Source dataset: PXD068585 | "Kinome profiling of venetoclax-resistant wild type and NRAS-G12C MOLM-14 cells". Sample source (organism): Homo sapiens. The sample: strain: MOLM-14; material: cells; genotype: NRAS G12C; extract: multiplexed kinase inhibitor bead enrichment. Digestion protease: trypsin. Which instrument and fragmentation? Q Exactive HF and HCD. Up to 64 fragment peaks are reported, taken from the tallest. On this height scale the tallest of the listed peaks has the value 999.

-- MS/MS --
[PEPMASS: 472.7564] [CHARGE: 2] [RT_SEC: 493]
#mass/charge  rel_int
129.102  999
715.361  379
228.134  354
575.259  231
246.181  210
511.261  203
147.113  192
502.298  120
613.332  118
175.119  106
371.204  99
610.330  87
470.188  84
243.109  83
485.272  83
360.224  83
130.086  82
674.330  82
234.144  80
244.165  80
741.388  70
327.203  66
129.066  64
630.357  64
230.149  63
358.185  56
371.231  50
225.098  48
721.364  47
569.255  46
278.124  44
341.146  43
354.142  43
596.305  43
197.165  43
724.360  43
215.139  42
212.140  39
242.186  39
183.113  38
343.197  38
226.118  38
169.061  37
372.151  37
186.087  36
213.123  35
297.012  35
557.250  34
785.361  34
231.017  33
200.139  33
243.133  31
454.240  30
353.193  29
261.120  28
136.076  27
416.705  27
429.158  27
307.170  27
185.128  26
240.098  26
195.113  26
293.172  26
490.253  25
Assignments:
y1-H2O	129.102
y1-NH3	130.086
y1	147.113
b2-H2O	212.140
b2-NH3	213.123
b4++	228.134
b2	230.149
y2	246.181
b3	327.203
internal-PQD	341.146
y6++	358.185
internal-PQDE	470.188
y4	490.253
internal-PQDEV	569.255
y6	715.361
Rank 1: TKPQDEVK
Certainty: 0.90
Modified residues: none
Elemental formula: C40H69N11O15
Monoisotopic mass: 943.4975 Da
Share of listed intensity explained: 49%
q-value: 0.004
Source protein: Mitogen-activated protein kinase kinase kinase 20 (MAP3K20, Q9NYL2)
Location: 537-544
Measured neutral mass: 943.498 Da
Residues the ladder does not order: T1-K2, D5-E6